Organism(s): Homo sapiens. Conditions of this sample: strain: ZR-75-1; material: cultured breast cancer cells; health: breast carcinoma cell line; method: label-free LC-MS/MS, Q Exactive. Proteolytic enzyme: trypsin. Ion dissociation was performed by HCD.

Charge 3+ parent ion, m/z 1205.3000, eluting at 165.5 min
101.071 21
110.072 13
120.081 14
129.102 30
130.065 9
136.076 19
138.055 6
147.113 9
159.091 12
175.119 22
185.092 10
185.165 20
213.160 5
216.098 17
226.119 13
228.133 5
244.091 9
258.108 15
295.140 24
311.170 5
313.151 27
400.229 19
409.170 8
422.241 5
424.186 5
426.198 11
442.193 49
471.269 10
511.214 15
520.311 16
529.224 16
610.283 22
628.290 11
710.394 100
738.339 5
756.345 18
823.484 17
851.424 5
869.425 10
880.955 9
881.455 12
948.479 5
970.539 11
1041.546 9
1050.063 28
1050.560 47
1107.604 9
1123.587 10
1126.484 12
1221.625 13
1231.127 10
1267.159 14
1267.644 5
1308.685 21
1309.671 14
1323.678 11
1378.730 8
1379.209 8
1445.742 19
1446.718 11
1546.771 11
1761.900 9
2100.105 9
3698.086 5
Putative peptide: VIPSQESVQLASQ(deam)FPGAITLTHSGGHFIPAAAPQR [fair]; VIPSQESVQLASQFPGAITLTHSGGHFIPAAAPQR isolated at M+1 [speculative]; VIPSQESVQ(deam)LASQFPGAITLTHSGGHFIPAAAPQR [speculative]; VIPSQ(deam)ESVQLASQFPGAITLTHSGGHFIPAAAPQR [speculative]
Taxon: Homo sapiens; Measured neutral mass: 3612.878 Da
Annotated peaks for the first candidate: {"imm(Q)": 101.071, "imm(H)": 110.072, "imm(F)": 120.081, "y(1)": 175.119, "PS internal": 185.092, "a(2)": 185.165, "b(2)": 213.160, "SQ internal": 216.098, "PQ internal": 226.119, "VQ internal": 228.133, "QE internal": 258.108, "PSQ-H2O internal": 295.140, "PAAA internal": 311.170, "PSQ internal": 313.151, "y(3)": 400.229, "PSQE internal": 442.193, "y(4)": 471.269, "PSQES internal": 529.224, "PSQESV internal": 628.290, "y(7)": 710.394, "y(8)": 823.484, "y(17)++": 880.955, "y(17)++ iso1": 881.455, "y(9)": 970.539, "y(21)-NH3++": 1041.546, "y(21)++": 1050.063, "y(21)++ iso1": 1050.560, "y(10)": 1107.604, "y(22)++": 1123.587, "y(12)": 1221.625, "y(25)++": 1267.159, "y(13)": 1308.685, "y(26)++": 1323.678, "y(27)-H2O++": 1378.730, "y(27)-NH3++": 1379.209, "y(14)": 1445.742, "y(15)": 1546.771}